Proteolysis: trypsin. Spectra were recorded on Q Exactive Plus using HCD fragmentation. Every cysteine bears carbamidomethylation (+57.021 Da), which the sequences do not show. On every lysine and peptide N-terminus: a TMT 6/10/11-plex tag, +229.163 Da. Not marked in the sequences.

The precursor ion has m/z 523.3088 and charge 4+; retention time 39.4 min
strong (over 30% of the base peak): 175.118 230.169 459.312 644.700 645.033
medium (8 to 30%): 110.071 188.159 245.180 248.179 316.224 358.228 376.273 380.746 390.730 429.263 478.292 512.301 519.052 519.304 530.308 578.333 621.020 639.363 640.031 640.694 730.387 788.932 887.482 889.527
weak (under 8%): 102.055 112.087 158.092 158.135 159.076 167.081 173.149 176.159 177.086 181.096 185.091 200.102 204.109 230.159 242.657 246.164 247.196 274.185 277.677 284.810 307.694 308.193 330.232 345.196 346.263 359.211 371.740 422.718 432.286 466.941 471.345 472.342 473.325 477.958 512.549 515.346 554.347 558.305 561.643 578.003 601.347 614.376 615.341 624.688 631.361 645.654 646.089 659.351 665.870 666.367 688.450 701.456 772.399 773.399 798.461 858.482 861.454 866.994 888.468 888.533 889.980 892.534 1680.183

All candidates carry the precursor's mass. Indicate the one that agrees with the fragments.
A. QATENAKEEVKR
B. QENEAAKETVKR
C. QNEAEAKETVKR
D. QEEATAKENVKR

The answer is QATENAKEEVKR, option A.

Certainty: 99%
Assignments: y1 (175.118); y3(2+) (316.224); y4(2+) (380.746); y5 (889.527); y8(3+) (477.958); y11(2+) (866.994); y11(3+) (578.333); b1 (358.228); b2 (429.263); b3 (530.308); b4 (659.351); b5 (773.399); b7(2+) (601.347); b8(2+) (665.870); b9(2+) (730.387); b11(3+) (639.363); y1-NH3 (158.092); y2-NH3 (515.346); y4-H2O(2+) (371.740); y11-NH3(2+) (858.482); b3-H2O (512.301); a1 (330.232); a4 (631.361); precursor-NH3(4+) (519.052); imm E (102.055); imm R-NH3 (112.087); cleaved tag (230.169); precursor-NH3(4+) M+1 (519.304); b8(2+) M+1 (666.367)